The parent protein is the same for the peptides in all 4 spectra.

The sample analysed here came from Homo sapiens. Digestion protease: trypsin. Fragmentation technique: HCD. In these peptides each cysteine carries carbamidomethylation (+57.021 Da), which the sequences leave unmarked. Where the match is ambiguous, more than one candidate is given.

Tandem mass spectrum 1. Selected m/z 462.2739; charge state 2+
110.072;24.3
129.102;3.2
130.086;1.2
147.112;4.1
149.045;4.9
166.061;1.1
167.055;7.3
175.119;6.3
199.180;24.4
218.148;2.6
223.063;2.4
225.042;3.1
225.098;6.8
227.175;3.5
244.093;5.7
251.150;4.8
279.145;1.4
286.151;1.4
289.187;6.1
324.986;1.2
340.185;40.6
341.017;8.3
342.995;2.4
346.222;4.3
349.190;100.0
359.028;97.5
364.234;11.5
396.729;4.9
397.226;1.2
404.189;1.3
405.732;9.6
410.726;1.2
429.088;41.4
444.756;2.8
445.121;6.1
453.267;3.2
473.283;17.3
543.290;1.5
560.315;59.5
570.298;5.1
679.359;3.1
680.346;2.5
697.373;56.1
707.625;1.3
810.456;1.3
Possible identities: {"LIHSGIQR": 0.99}
Labelled peaks:
immonium H: 110.072
y1: 175.119
a2: 199.180
int HS: 225.098
b2: 227.175
int IH: 251.150
y2-NH3: 286.151
y6-H2O²⁺: 340.185
b3-H2O: 346.222
y6²⁺: 349.190
b3: 364.234
y7-H2O²⁺: 396.729
y7²⁺: 405.732
prec-H2O²⁺: 453.267
y4: 473.283
y5-NH3: 543.290
y5: 560.315
y6-H2O: 679.359
y6-NH3: 680.346
y6: 697.373
y7: 810.456

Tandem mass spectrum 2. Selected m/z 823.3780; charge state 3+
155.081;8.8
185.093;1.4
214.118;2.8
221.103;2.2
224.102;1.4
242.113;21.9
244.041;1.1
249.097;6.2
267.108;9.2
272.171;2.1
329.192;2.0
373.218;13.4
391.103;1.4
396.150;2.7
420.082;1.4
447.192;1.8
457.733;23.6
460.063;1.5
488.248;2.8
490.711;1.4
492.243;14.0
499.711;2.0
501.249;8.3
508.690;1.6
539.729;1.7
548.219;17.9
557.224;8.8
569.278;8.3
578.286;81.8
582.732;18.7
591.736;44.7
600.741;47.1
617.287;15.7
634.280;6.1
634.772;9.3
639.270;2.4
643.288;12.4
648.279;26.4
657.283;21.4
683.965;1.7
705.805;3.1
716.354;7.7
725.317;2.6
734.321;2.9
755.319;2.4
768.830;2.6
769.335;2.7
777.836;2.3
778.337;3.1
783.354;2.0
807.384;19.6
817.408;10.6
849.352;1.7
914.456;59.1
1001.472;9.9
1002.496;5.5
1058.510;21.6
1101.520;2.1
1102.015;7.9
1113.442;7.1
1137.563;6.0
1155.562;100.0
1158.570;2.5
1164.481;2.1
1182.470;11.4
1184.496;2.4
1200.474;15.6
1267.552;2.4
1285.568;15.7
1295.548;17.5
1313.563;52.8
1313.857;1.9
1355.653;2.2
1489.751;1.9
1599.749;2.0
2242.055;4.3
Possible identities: {"EHEERTESDSLPGSPTVEDTPR": 0.99}
Labelled peaks:
int PG: 155.081
int SP: 185.093
int PGS-H2O: 224.102
int PGS: 242.113
b2-H2O: 249.097
b2: 267.108
y2: 272.171
y3: 373.218
b3: 396.150
b7-H2O²⁺: 447.192
y8²⁺: 457.733
y4: 488.248
b8-H2O²⁺: 490.711
y9-H2O²⁺: 492.243
b8²⁺: 499.711
y9²⁺: 501.249
b9-H2O²⁺: 548.219
b9²⁺: 557.224
y11-H2O²⁺: 569.278
y11²⁺: 578.286
b10-H2O²⁺: 591.736
b10²⁺: 600.741
y5: 617.287
int PTVEDT: 643.288
b11-H2O²⁺: 648.279
b11²⁺: 657.283
b12²⁺: 705.805
y6: 716.354
b13-H2O²⁺: 725.317
b13²⁺: 734.321
b14-H2O²⁺: 768.830
b14-H2O²⁺+i: 769.335
b14²⁺: 777.836
b14²⁺+i: 778.337
y7: 817.408
y8: 914.456
y10: 1058.510
b9: 1113.442
y11: 1155.562
b10-H2O: 1182.470
b10: 1200.474
a11: 1285.568
b11-H2O: 1295.548
b11: 1313.563

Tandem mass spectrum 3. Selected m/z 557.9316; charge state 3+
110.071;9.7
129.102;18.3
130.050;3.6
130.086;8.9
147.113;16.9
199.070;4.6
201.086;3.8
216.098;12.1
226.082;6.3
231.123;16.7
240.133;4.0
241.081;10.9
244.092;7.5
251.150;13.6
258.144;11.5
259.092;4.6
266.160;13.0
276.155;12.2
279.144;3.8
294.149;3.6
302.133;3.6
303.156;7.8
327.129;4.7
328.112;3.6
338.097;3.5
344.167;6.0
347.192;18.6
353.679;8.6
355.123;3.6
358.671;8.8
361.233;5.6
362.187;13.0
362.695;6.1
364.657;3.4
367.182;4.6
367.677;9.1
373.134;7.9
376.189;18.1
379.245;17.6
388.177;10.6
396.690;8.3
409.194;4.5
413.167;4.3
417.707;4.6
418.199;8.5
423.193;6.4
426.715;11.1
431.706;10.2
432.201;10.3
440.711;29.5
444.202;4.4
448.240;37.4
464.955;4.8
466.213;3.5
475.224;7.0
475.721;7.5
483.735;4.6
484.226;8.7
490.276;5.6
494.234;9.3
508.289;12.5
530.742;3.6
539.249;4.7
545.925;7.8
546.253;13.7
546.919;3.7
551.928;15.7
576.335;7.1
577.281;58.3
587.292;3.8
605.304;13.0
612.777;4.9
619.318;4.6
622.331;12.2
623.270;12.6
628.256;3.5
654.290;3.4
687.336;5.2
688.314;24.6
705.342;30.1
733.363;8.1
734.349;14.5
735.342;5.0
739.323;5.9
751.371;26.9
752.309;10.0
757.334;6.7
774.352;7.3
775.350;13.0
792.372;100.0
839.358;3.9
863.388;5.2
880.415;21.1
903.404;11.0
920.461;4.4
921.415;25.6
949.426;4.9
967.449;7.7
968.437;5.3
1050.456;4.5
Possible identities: {"KHLENEESQETAEK": 0.99}
Labelled peaks:
immonium H: 110.071
y1-H2O: 129.102
y1-NH3: 130.086
y1: 147.113
int AE: 201.086
int SQ: 216.098
int EN-H2O: 226.082
int EE-H2O: 241.081
int EN: 244.092
int HL: 251.150
y2-H2O: 258.144
int EE: 259.092
b2: 266.160
y2: 276.155
int ETA: 302.133
b5-NH3²⁺: 303.156
y6-H2O²⁺: 344.167
y3: 347.192
int ENE-H2O: 355.123
b3-H2O: 361.233
b6-H2O²⁺: 367.182
b6-NH3²⁺: 367.677
int ENE: 373.134
b6²⁺: 376.189
b3: 379.245
y7-NH3²⁺: 388.177
y7²⁺: 396.690
b7-H2O²⁺: 431.706
b7-NH3²⁺: 432.201
b7²⁺: 440.711
y4: 448.240
b8-H2O²⁺: 475.224
b8-H2O²⁺+i: 475.721
b8²⁺: 484.226
b4-H2O: 490.276
int HLEN: 494.234
b4: 508.289
b9-H2O²⁺: 539.249
prec-H2O³⁺: 551.928
y5: 577.281
b5-NH3: 605.304
b10²⁺: 612.777
b5: 622.331
b11-H2O²⁺: 654.290
y6-H2O: 687.336
y6-NH3: 688.314
y6: 705.342
b6-H2O: 733.363
b6-NH3: 734.349
b6: 751.371
y7-NH3: 775.350
y7: 792.372
b7-NH3: 863.388
b7: 880.415
y8-H2O: 903.404
y8: 921.415
b8: 967.449
y9: 1050.456

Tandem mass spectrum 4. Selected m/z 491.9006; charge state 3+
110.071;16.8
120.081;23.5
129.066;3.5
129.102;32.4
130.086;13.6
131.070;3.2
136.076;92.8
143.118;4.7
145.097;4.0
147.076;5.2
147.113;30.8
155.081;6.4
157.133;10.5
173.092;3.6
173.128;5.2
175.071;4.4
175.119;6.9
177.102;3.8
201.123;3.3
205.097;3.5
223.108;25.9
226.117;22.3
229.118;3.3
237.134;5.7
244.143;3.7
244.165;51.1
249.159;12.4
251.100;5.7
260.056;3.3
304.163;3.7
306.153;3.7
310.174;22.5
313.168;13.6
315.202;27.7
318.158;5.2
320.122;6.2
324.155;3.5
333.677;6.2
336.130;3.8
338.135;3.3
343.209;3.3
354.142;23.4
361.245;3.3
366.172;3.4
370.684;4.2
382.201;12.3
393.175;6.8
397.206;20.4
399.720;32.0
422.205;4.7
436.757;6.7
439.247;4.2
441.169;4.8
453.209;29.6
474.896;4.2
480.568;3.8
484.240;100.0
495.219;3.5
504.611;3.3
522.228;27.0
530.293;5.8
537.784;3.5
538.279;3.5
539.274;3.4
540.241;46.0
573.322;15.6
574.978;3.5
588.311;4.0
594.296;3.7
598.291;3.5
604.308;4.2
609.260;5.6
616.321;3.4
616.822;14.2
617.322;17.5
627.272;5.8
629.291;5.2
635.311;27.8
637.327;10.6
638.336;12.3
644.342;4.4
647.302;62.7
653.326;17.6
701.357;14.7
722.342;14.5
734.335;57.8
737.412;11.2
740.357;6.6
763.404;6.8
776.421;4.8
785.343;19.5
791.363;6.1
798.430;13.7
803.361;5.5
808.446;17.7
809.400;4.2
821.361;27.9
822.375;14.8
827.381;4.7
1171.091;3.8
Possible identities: {"SQ[Deamidated]HVSLSSYSSYK": 0.99}
Labelled peaks:
immonium H: 110.071
y1-H2O: 129.102
y1-NH3: 130.086
immonium Y: 136.076
y2-NH3²⁺: 147.076
y1: 147.113
int SL-CO: 173.128
int SS: 175.071
int SL: 201.123
int SY-CO: 223.108
int HV: 237.134
int SY: 251.100
y2: 310.174
b6-H2O²⁺: 318.158
int SSY-H2O: 320.122
y5²⁺: 324.155
b3-H2O: 336.130
int SSY: 338.135
b3: 354.142
b7²⁺: 370.684
y3: 397.206
b4: 453.209
y4: 484.240
b5-H2O: 522.228
b5: 540.241
y5-H2O: 629.291
b6-H2O: 635.311
y5: 647.302
b6: 653.326
b7-H2O: 722.342
y6: 734.335
b7: 740.357
y7-H2O: 803.361
y7: 821.361
b8: 827.381

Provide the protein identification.
Protein FAM170A (FAM170A, A1A519).

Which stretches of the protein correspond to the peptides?
KHLENEESQETAEK (8-21), LIHSGIQR (67-74), SQHVSLSSYSSYK (99-111), EHEERTESDSLPGSPTVEDTPR (193-214).

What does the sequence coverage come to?
57/330 residues (17%).